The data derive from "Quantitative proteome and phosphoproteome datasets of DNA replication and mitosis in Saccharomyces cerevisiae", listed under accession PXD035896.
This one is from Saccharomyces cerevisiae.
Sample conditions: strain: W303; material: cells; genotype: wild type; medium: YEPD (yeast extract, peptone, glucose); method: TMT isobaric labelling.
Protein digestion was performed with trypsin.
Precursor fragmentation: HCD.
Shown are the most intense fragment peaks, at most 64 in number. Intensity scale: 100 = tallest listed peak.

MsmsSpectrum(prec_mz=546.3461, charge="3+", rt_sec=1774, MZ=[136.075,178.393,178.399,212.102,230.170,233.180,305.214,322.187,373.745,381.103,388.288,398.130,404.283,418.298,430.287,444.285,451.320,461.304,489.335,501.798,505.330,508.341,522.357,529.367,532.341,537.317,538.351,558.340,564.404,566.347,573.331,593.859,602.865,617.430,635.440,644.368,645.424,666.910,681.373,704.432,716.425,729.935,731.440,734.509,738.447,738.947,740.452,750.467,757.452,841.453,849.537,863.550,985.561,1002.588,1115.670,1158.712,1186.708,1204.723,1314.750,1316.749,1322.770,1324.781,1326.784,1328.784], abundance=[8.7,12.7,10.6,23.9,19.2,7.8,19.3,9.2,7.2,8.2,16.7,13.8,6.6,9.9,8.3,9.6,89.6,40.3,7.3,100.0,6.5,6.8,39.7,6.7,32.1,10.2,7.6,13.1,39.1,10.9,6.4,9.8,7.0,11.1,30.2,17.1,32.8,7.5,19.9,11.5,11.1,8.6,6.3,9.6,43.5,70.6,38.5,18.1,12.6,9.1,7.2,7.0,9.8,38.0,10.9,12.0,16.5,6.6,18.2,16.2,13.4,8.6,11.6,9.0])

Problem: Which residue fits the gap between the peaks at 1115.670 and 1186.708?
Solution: Difference 71.038, in line with alanine (A) (residue mass 71.037).

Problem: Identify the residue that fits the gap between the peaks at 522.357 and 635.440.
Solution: The distance between the peaks is 113.083, which fits the residue mass of leucine or isoleucine (L/I), 113.084.

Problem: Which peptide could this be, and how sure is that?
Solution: [TMTpro]-REAILDLAK[TMTpro] [0.99]

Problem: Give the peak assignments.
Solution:
501.798	b6^2
451.320	y1
522.357	y2
1002.588	b6
635.440	y3
305.214	cleaved tag
750.467	y4
644.368	b3-17
1186.708	b8
558.340	b7^2
757.452	b4-17
1158.712	y8-18
617.430	y3-18
1115.670	b7
985.561	b6-17
593.859	b8^2
444.285	b5^2
863.550	y5
505.330	y2-17
573.331	b2-17